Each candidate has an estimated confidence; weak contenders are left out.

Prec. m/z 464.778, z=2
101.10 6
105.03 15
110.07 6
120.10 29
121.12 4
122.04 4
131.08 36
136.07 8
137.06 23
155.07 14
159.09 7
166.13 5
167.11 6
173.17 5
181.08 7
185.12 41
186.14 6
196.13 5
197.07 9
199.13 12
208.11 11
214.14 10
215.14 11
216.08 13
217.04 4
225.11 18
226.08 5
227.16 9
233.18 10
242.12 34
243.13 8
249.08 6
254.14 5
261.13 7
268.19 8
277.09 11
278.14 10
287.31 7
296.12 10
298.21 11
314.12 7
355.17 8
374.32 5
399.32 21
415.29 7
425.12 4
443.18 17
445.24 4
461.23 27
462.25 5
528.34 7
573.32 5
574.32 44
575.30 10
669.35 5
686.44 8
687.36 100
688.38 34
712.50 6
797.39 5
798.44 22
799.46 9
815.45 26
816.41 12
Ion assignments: 120.10 (immonium F), 167.11 (y(1)-H2O), 185.12 (y(1)), 214.14 (a(2)), 225.11 (b(2)-NH3), 242.12 (b(2)), 296.12 (y(2)-H2O), 314.12 (y(2)), 355.17 (b(3)), 399.32 (y(6)-H2O^2+), 443.18 (y(3)-H2O), 461.23 (y(3)), 462.25 (y(3) isotope), 574.32 (y(4)), 575.30 (y(4) isotope), 669.35 (y(5)-H2O), 687.36 (y(5)), 688.38 (y(5) isotope), 797.39 (y(6)-H2O), 798.44 (y(6)-NH3), 799.46 (y(6)-NH3 isotope), 815.45 (y(6)), 816.41 (y(6) isotope)
Rank 1: IQLIFER(+10)
Reliability: 0.99
Mods: a heavy SILAC label on R7
Calculated mass: 927.5417 Da
Backbone bonds with an ion: 6 of 6
From protein: Spliceosome associated factor 3, U4/U6 recycling protein (SART3, Q15020)
Residues: 329-335
Species: Homo sapiens
Residues whose order the peaks leave open: none

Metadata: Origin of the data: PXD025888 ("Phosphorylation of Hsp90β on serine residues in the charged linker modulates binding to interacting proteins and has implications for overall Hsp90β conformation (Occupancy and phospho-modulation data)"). The analysed material came from Homo sapiens. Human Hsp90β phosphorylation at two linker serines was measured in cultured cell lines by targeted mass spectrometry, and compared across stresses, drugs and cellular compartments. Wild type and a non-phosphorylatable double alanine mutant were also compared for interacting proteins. Analysis was carried out on Orbitrap Fusion. Fragment tolerance: 0.5 m/z.